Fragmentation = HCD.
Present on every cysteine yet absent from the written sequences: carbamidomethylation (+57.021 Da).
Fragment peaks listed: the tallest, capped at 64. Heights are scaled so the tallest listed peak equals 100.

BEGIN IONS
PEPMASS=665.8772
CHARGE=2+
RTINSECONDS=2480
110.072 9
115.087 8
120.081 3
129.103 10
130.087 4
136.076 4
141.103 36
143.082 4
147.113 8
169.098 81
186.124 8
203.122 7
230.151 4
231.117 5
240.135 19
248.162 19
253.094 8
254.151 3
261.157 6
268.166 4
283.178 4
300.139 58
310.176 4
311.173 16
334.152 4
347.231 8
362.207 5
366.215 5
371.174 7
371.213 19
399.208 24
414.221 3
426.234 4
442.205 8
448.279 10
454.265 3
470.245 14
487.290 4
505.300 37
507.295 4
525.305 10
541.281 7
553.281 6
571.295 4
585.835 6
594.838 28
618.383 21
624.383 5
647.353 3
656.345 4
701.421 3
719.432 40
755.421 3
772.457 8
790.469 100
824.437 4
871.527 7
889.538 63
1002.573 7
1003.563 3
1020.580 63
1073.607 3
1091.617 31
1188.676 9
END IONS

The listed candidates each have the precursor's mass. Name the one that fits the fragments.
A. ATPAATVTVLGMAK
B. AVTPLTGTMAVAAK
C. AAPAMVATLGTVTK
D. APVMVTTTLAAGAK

Candidate C, AAPAMVATLGTVTK.

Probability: 0.99
Matched peaks:
mz,ion
115.087,a2
129.103,y1-H2O
130.087,y1-NH3
141.103,AP-CO internal
143.082,b2
147.113,y1
169.098,AP internal
203.122,MV-CO internal
230.151,y2-H2O
231.117,MV internal
240.135,b3
248.162,y2
283.178,a4
300.139,PAM internal
311.173,b4
347.231,y3
371.174,APAM internal
399.208,PAMV internal
448.279,y4
470.245,PAMVA internal
487.290,y5-H2O
505.300,y5
541.281,b6
571.295,PAMVAT internal
585.835,y12-H2O++
594.838,y12++
618.383,y6
701.421,y7-H2O
719.432,y7
772.457,y8-H2O
790.469,y8
871.527,y9-H2O
889.538,y9
1002.573,y10-H2O
1020.580,y10
1073.607,y11-H2O
1091.617,y11
1188.676,y12